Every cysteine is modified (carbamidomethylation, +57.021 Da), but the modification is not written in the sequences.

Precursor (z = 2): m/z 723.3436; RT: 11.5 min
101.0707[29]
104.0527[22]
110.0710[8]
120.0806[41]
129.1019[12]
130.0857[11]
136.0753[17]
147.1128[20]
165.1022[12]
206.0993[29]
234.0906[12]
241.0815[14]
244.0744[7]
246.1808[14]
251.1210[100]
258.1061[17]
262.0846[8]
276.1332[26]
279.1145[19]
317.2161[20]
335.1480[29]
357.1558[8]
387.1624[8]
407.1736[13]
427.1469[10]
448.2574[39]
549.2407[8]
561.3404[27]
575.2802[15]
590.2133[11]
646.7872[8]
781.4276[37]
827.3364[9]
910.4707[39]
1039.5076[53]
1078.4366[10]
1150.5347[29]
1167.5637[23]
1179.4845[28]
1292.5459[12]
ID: MFQEEGYIMAVK (0.99)
Modified residues: none
Formula: C65H100N14O19S2
Calculated monoisotopic mass: 1444.6731 Da
Intensity explained: 73%
Cleavages seen: 9 of 11
Measured neutral mass: 1444.673 Da
Peak annotations:
101.0707[29] "immonium Q"
104.0527[22] "immonium M"
110.0710[8] "n/a"
120.0806[41] "immonium F"
129.1019[12] "y1-H2O"
130.0857[11] "y1-NH3"
136.0753[17] "immonium Y"
147.1128[20] "y1"
165.1022[12] "n/a"
206.0993[29] "n/a"
234.0906[12] "n/a"
241.0815[14] "n/a"
244.0744[7] "n/a"
246.1808[14] "y2"
251.1210[100] "a2"
258.1061[17] "internal QE"
262.0846[8] "n/a"
276.1332[26] "internal FQ"
279.1145[19] "b2"
317.2161[20] "y3"
335.1480[29] "n/a"
357.1558[8] "n/a"
387.1624[8] "n/a"
407.1736[13] "b3"
427.1469[10] "n/a"
448.2574[39] "y4"
549.2407[8] "n/a"
561.3404[27] "y5"
575.2802[15] "y10-H2O^2+"
590.2133[11] "n/a"
646.7872[8] "n/a"
781.4276[37] "y7"
827.3364[9] "n/a"
910.4707[39] "y8"
1039.5076[53] "y9"
1078.4366[10] "n/a"
1150.5347[29] "y10-NH3"
1167.5637[23] "y10"
1179.4845[28] "n/a"
1292.5459[12] "n/a"

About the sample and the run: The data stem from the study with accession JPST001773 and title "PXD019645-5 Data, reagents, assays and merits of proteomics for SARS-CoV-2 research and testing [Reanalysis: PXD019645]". Peptides were produced with trypsin as the protease. MS/MS acquired on Orbitrap Fusion Lumos.